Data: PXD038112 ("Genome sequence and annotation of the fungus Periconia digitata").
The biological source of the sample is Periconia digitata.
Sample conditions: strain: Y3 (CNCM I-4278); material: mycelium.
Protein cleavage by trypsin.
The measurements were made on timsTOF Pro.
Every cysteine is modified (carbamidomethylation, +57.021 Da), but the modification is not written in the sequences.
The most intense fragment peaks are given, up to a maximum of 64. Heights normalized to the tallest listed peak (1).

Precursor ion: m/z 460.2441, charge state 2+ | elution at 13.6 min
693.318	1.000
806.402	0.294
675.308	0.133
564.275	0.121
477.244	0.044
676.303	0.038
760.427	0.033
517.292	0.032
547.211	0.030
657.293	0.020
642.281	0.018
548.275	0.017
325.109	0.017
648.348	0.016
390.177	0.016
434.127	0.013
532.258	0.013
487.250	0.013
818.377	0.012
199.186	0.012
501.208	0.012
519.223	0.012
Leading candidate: LIESCGLK [almost certain]
PTMs: only the fixed ones
Formula: C39H70N10O13S
Calculated monoisotopic mass: 918.4845 Da
Error: -11.7 ppm
Bonds covered: 4 of 7
Protein: O-methyltransferase (PDIGIT_LOCUS7269, A0A9W4UE31)
Taxon: Periconia digitata
Interpreted peaks:
693.318	1.000 y6+
806.402	0.294 y7+
675.308	0.133 y6-H2O+
564.275	0.121 y5+
477.244	0.044 y4+
676.303	0.038 y6-NH3+
760.427	0.033 ?
517.292	0.032 ?
547.211	0.030 ?
657.293	0.020 ?
642.281	0.018 b6-H2O+
548.275	0.017 ?
325.109	0.017 ?
648.348	0.016 ?
390.177	0.016 ?
434.127	0.013 ?
532.258	0.013 ?
487.250	0.013 ?
818.377	0.012 ?
199.186	0.012 ?
501.208	0.012 ?
519.223	0.012 ?